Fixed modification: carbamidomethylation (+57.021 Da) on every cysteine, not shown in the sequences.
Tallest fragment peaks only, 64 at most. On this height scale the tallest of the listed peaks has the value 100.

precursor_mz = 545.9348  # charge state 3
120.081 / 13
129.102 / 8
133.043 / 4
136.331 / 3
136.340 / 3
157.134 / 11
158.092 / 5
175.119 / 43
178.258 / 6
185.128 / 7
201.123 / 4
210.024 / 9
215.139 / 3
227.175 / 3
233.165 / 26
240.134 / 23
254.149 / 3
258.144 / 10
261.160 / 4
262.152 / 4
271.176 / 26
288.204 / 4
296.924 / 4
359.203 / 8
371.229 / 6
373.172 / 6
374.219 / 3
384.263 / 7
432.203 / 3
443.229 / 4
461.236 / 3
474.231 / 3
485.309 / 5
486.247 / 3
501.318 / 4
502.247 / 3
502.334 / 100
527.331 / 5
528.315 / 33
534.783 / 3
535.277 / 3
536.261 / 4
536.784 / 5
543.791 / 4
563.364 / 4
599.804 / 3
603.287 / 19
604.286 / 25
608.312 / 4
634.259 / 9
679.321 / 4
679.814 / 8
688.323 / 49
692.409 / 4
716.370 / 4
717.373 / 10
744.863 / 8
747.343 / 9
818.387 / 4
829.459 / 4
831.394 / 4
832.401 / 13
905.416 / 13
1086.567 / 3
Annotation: y1 (175.119), y2 (288.204), y4 (563.364), y5 (692.409), y6 (829.459), y8 (1086.567), y8^2 (543.791), y9^2 (608.312), y10^2 (688.323), y11^2 (744.863), b2 (261.160), y1-17 (158.092), y2-17 (271.176), y8-18^2 (534.783), y8-17^2 (535.277), y9-17^2 (599.804), y10-18^2 (679.321), y10-17^2 (679.814), a2 (233.165), immonium F (120.081), immonium C(cam) (133.043)
Peptide call: FICEQEHEKFLR, probability 99%
Elemental formula: C73H110N20O21S
Calculated mass: 1634.7875 Da
Matched intensity: 35%
Cleavages seen: 9 of 11
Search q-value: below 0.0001
Stretches of unproven order: Q5-E6, K9-F10

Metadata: This one is from Mus musculus. Experimental condition: material: kidney; time: adult; extract: 80S ribosome (monosome) proteins. Proteins were proteolysed with trypsin. Spectra were recorded on Orbitrap Fusion Lumos using HCD fragmentation.